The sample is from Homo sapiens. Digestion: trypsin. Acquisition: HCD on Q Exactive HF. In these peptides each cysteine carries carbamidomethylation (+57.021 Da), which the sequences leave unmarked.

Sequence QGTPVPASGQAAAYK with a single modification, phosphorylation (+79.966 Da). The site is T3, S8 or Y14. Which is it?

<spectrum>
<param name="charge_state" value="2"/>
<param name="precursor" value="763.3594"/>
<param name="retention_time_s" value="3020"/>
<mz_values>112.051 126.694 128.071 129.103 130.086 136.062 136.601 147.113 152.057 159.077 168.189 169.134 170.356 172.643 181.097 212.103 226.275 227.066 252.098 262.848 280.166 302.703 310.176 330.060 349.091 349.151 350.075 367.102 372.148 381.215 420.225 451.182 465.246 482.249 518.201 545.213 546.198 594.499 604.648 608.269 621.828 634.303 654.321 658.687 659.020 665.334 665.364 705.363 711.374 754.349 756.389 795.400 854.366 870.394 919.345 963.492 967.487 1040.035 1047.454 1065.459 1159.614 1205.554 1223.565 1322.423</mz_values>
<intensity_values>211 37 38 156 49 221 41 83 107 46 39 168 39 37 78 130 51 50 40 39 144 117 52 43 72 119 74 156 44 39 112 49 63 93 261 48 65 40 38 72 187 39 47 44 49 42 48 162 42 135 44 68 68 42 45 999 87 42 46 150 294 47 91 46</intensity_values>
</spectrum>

The ions b3 at 367.102, y10 at 963.492 and y12 at 1159.614 fit T3 and not S8. T3 accounts for b3 at 367.102, y10 at 963.492 and y12 at 1159.614, which Y14 cannot do. The location is T3: QGT[Phospho]PVPASGQAAAYK.

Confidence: 99%
Identified fragments: 129.10 -> y1-H2O, 130.09 -> y1-NH3, 147.11 -> y1, 310.18 -> y2, 349.09 -> b3-H2O, 350.08 -> b3-NH3, 367.10 -> b3, 381.22 -> y3, 465.25 -> b5-H3PO4, 482.25 -> y10++, 545.21 -> b5-H2O, 546.20 -> b5-NH3, 621.83 -> y13-H3PO4++, 754.35 -> prec-H2O++, 795.40 -> y8, 963.49 -> y10, 1159.61 -> y12